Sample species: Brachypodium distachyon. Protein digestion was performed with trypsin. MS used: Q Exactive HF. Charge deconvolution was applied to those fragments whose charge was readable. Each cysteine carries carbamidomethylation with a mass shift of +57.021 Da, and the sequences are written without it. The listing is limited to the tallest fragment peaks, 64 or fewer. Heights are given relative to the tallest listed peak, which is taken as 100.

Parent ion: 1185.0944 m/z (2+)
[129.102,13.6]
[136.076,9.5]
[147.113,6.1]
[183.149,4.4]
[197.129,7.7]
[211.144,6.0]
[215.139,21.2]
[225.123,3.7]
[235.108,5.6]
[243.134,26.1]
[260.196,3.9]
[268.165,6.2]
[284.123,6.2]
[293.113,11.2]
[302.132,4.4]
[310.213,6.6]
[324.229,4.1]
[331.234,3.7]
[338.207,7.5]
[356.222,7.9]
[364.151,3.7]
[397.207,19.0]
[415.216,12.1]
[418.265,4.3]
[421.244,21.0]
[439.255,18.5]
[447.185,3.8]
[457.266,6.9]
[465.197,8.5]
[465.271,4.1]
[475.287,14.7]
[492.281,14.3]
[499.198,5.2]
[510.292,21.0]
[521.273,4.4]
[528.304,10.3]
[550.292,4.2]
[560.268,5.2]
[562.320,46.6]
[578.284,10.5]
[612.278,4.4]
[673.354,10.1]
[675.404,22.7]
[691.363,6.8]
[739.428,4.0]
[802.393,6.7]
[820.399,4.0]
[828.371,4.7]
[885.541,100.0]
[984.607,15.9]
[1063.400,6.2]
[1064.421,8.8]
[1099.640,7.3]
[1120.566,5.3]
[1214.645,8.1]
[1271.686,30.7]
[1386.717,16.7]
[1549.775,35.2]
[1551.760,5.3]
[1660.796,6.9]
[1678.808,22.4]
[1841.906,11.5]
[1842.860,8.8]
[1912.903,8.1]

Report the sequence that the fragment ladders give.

With m/z 1185.0944 and charge 2+, the precursor has a neutral mass of 2368.174 Da.

We read the y series from the C-terminus, starting from water plus a proton (19.018):
y1 147.113: +128.095 = K
y2 260.196: +113.083 = L/I
y3 331.234: +71.038 = A
y4 418.265: +87.031 = S
y5 475.287: +57.022 = G
y6 562.320: +87.033 = S
y7 675.404: +113.084 = L/I
y9 885.541: +210.137 = a gap that fits L/I + P (order open)
y10 984.607: +99.066 = V
y11 1099.640: +115.033 = D
y13 1271.686: +172.046 = a gap that fits D + G (order open)
y14 1386.717: +115.031 = tentatively D
y15 1549.775: +163.058 = Y
y16 1678.808: +129.033 = E
y18 1912.903: +234.095 = a gap that fits A + Y, or F + S, or H + P (order open)
Mass difference, last y ion to MH+: 456.28 = an unread stretch

For the b series, read from the N-terminus and start from a proton (1.007):
b2 243.134: +242.127 = a gap that fits E + L/I, or K + N (order open)
b3 356.222: +113.088 = L/I
b4 457.266: +101.044 = T
b5 528.304: +71.038 = A
b6 691.363: +163.059 = Y
b7 820.399: +129.036 = E

From these steps alone: [242.127 Da]LTAYEY[115.031 Da][172.046 Da]DV[210.137 Da]LSGSALK. L is written for L/I.

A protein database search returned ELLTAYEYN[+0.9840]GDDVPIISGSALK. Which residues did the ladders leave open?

EL weighs 242.127, for the gap of 242.127.
N[+0.9840] weighs 115.027, for the gap of 115.031.
GD weighs 172.048, for the gap of 172.046.
PI weighs 210.137, for the gap of 210.137.
Calculated mass 2368.169 Da; observed 2368.174 Da.

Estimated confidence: very strong
Peaks accounted for: 129.102 [y1-H2O], 136.076 [immonium Y], 147.113 [y1], 183.149 [internal PI-CO], 197.129 [internal VP], 211.144 [internal PI], 215.139 [a2], 225.123 [b2-H2O], 235.108 [internal AY], 243.134 [b2], 260.196 [y2], 293.113 [internal YE], 310.213 [internal VPI], 324.229 [internal PII], 331.234 [y3], 338.207 [b3-H2O], 356.222 [b3], 364.151 [internal AYE], 418.265 [y4], 439.255 [b4-H2O], 457.266 [b4], 465.197 [internal TAYE], 475.287 [y5], 510.292 [b5-H2O], 528.304 [b5], 562.320 [y6], 673.354 [b6-H2O], 675.404 [y7], 691.363 [b6], 802.393 [b7-H2O], 820.399 [b7], 885.541 [y9], 984.607 [y10], 1099.640 [y11], 1120.566 [y21++], 1214.645 [y12], 1271.686 [y13], 1386.717 [y14], 1549.775 [y15], 1660.796 [y16-H2O], 1678.808 [y16], 1841.906 [y17], 1912.903 [y18]